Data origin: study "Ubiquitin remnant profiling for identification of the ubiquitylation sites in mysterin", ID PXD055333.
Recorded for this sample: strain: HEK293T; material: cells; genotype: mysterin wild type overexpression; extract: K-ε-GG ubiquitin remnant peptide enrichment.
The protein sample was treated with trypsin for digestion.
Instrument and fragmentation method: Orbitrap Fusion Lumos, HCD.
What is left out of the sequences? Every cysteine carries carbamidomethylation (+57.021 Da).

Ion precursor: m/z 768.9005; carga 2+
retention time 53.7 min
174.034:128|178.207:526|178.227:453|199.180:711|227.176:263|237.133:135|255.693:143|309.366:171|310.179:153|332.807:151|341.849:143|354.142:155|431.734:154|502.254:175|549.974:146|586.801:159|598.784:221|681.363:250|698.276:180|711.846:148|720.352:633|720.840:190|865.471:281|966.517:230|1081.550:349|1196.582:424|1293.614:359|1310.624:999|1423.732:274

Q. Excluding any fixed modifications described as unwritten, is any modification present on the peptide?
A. Yes - a diglycine remnant of ubiquitin on K9.

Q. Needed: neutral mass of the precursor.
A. 1535.786 Da. Working: subtract the proton mass 1.00728 from the m/z, then multiply by 2.

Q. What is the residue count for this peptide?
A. Number of residues: 12.

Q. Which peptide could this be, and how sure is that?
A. ILNDDTALK[+114.0429]EYK 95%

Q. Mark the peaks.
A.
- 199.180: a2+
- 227.176: b2+
- 310.179: y2+
- 598.784: y9++
- 681.363: y4+
- 865.471: y6+
- 966.517: y7+
- 1081.550: y8+
- 1196.582: y9+
- 1293.614: y10-NH3+
- 1310.624: y10+
- 1423.732: y11+

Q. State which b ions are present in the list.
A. b2.

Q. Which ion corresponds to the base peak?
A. Ion y10+ is the peak at m/z 1310.624: the last 10 residues (NDDTALKEYK), charge 1+.